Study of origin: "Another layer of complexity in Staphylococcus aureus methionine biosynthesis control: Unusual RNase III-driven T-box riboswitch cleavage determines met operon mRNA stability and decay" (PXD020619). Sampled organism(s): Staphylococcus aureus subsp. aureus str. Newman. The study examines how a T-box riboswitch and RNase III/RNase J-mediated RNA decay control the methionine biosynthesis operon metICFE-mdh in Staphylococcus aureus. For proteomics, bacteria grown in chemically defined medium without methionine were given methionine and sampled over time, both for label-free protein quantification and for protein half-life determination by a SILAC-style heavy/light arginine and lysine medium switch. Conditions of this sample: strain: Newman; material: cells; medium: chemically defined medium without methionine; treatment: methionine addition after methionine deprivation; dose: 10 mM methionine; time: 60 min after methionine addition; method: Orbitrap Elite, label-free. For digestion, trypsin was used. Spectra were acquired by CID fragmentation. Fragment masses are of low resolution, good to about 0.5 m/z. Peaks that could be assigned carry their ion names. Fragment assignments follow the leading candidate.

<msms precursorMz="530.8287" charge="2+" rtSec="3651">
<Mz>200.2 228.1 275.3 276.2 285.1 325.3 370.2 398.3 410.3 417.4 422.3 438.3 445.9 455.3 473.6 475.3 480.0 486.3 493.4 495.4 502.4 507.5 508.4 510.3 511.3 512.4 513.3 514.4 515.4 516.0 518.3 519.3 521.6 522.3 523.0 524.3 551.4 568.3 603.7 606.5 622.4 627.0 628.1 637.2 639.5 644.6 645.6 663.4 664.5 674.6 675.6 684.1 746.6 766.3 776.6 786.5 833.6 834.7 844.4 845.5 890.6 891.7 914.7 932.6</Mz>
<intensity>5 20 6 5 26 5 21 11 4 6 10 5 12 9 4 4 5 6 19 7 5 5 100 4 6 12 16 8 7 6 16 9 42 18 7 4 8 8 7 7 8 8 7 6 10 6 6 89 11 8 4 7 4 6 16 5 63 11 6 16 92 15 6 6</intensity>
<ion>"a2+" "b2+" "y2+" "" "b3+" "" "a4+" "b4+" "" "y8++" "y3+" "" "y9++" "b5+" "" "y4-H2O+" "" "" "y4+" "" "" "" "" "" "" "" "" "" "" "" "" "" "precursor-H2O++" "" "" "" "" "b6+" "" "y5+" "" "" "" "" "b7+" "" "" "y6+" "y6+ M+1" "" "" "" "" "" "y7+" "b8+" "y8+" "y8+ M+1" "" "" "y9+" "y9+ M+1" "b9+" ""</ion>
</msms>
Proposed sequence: (cam)-IGGIGLAFKK
Estimated probability: 85%
Modified residues: carbamidomethylation on the N-terminus; Formula: C50H85N13O12; Calculated mass: 1059.6441 Da; Precursor mass error: -1.1 ppm; Matched intensity: 58%; Protein: Type II NADH:quinone oxidoreductase (SAV0941, Q99VE0); Residues: 390-399; Species: Staphylococcus aureus; Observed mass: 1059.643 Da